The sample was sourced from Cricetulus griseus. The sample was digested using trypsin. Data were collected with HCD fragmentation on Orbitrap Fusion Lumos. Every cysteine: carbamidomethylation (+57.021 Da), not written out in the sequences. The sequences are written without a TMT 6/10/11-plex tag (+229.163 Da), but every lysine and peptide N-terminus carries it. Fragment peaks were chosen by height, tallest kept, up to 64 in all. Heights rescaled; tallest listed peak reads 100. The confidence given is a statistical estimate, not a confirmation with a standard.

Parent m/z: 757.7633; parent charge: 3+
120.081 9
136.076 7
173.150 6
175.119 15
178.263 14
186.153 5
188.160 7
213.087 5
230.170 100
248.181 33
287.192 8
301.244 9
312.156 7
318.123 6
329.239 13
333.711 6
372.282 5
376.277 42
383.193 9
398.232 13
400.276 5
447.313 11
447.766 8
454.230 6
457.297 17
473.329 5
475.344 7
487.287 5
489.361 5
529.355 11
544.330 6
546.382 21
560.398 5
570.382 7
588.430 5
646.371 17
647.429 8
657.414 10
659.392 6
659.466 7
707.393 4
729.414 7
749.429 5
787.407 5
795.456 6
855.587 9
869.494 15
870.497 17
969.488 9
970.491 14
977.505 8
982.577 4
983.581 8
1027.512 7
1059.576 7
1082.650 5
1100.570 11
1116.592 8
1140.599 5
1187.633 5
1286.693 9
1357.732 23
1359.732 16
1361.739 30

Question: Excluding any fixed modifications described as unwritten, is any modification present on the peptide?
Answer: No modification to report.

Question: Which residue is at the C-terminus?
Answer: Residue: lysine (K).

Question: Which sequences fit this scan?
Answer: SVLHEVMEQQTLSIAK [0.98]

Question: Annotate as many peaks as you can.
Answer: {"intact tag": 230.170, "y1+": 376.277, "b5++": 398.232, "y2+": 447.313, "b3+": 529.355, "y4+": 647.429, "b6++": 447.766, "b4++": 333.711, "b5+": 795.456, "y3+": 560.398}

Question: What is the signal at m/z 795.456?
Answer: The m/z 795.456 peak is b5+, meaning the first 5 residues (SVLHE), charge 1+.